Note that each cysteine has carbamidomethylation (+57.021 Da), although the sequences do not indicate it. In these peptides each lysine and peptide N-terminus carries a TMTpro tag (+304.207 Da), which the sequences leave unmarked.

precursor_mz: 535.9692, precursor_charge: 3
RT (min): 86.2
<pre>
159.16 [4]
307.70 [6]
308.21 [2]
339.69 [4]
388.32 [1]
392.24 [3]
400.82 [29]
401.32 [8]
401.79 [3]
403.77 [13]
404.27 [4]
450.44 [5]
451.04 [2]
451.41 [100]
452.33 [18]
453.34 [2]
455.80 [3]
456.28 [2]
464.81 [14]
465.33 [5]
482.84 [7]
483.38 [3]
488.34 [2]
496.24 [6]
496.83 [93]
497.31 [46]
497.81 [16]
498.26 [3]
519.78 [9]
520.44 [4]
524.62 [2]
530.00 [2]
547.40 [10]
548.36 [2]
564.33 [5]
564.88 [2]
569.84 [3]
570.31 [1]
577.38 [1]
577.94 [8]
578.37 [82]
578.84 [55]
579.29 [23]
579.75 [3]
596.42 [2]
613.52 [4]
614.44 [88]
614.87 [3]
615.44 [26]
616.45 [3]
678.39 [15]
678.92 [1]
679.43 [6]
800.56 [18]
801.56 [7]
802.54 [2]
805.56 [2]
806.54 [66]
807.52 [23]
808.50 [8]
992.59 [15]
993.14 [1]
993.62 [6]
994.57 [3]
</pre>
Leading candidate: ELMQWYK (prob. 98%)
Mods: only the fixed ones
Molecular formula: C63[13C]14H118N12[15N]4O18S
Calculated mass: 1604.8882 Da
Precursor error: -1.5 ppm
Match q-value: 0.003
Observed mass: 1604.886 Da
Residues the ladder does not order: E1-L2
Peak annotations: 159.16: W immonium | 400.82: y3++ | 403.77: b4++ | 451.41: y1 | 452.33: y1 M+1 | 464.81: y4++ | 496.83: b5++ | 547.40: b2 | 548.36: b2 M+1 | 578.37: b6++ | 614.44: y2 | 678.39: b3 | 800.56: y3 | 801.56: y3 M+1 | 806.54: b4 | 807.52: b4 M+1 | 992.59: b5

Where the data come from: The sample under study is from Macaca mulatta. Sample details: run type: fraction series; material: seminal fluid; mixed conditions: pre-THC, moderate THC, heavy THC and post-discontinuation samples plus pooled reference. Enzyme used for proteolysis: trypsin. Data were collected on Orbitrap Fusion. Expect fragment mass errors of up to 0.5 m/z.